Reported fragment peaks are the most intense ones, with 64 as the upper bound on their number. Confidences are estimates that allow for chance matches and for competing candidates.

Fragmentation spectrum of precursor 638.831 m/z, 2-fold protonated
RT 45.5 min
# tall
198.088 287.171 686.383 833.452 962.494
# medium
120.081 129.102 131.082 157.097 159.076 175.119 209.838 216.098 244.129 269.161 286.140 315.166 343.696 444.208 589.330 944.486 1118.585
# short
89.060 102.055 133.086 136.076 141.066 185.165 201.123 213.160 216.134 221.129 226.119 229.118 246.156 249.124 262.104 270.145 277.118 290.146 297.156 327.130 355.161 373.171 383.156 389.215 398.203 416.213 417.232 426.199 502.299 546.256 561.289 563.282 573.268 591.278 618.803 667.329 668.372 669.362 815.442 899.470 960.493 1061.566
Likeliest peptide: ASGVEFPSLVDR
Probability correct: 99%
Elemental formula: C56H89N15O19; Backbone bonds with an ion: 10 of 11; Order taken from the database: A1-S2
Fragment annotation: {"102.06": "E immonium", "120.08": "F immonium", "129.10": "int. GV-CO", "131.08": "a2", "141.07": "b2-H2O", "157.10": "int. GV", "159.08": "b2", "175.12": "y1", "185.17": "int. LV-CO", "198.09": "b3-H2O", "201.12": "int. SL", "213.16": "int. LV", "216.10": "b3", "226.12": "int. SGV-H2O", "229.12": "int. VE", "244.13": "int. SGV", "249.12": "int. EF-CO", "277.12": "int. EF", "286.14": "int. GVE", "287.17": "a4", "290.15": "y2", "297.16": "b4-H2O", "315.17": "b4", "343.70": "y6++", "373.17": "int. SGVE", "389.22": "y3", "416.21": "a5", "417.23": "y7++", "426.20": "b5-H2O", "444.21": "b5", "502.30": "y4", "563.28": "a6", "573.27": "b6-H2O", "589.33": "y5", "591.28": "b6", "668.37": "y6-H2O", "669.36": "y6-NH3", "686.38": "y6", "815.44": "y7-H2O", "833.45": "y7", "944.49": "y8-H2O", "962.49": "y8", "1061.57": "y9", "1118.59": "y10"}

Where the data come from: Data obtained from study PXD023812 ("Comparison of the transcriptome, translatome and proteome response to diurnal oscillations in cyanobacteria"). This one is from Synechocystis sp. PCC 6803 substr. GT-I. Experimental condition: strain: PCC 6803 substrain GT-I; material: cells; medium: BG-11; setting: turbidostat photobioreactor, artificial day-night light regime, 7% CO2. Protein digestion was performed with trypsin. Spectra were acquired by HCD fragmentation; the instrument was Q Exactive HF.